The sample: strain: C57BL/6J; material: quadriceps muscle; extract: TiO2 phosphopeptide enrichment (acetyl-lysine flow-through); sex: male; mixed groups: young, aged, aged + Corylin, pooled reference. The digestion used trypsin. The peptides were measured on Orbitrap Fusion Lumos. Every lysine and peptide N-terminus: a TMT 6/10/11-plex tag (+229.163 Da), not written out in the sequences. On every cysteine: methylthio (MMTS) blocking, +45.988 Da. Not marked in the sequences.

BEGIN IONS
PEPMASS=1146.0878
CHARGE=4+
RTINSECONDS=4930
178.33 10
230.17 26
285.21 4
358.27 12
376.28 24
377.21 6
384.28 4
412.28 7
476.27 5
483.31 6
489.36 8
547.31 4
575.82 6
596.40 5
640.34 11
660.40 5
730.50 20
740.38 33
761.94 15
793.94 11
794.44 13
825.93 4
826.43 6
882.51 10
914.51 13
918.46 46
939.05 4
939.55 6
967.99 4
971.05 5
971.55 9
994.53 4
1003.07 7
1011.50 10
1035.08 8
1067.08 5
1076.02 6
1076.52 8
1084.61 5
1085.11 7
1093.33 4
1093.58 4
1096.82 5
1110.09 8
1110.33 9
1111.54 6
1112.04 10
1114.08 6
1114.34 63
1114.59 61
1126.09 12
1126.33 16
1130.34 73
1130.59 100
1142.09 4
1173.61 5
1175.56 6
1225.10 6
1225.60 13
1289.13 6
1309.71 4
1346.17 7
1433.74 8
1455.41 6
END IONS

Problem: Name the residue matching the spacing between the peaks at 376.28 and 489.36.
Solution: They sit 113.08 apart, and that matches leucine or isoleucine (L/I) (residue mass 113.08).

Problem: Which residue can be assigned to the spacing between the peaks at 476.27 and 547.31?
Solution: Gap of 71.04 observed, consistent with residue mass 71.04 for alanine (A).

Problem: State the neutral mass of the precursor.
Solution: A neutral mass of 4580.322 Da follows from (m/z − 1.00728) × 4.

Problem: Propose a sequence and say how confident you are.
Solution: M[Oxidation]VALM[Oxidation]QEKNDLQLQVQAEADGLADAEERCDQLIK (high, 99%)

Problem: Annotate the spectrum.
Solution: 230.17 intact tag, 358.27 y1-H2O, 376.28 y1, 377.21 b1, 412.28 b2-CH4SO, 476.27 b2, 483.31 b3-CH4SO, 489.36 y2, 547.31 b3, 575.82 y7 2+, 596.40 b4-CH4SO, 640.34 y8 2+, 660.40 b4, 730.50 y4, 740.38 y10 2+, 825.93 b10 2+, 826.43 b10 2+ M+1, 918.46 y14 2+, 994.53 y6, 1011.50 y16 2+, 1067.08 b14 2+, 1076.02 y17 2+, 1076.52 y17 2+ M+1, 1111.54 y18 2+, 1112.04 y18 2+ M+1, 1175.56 y19 2+, 1225.10 y20 2+, 1225.60 y20 2+ M+1, 1289.13 y21 2+

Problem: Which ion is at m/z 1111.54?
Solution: mz=1111.54; ion=y18 2+; description=the last 18 residues (AEADGLADAEERCDQLIK), charge 2+

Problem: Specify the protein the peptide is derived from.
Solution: Myosin-4 (Myh4, Q5SX39), residues 881 to 914.

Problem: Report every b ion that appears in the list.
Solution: b1, b2, b3, b4, b10 and b14.

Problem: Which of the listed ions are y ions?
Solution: y1, y2, y4, y6, y7, y8, y10, y14, y16, y17, y18, y19, y20 and y21.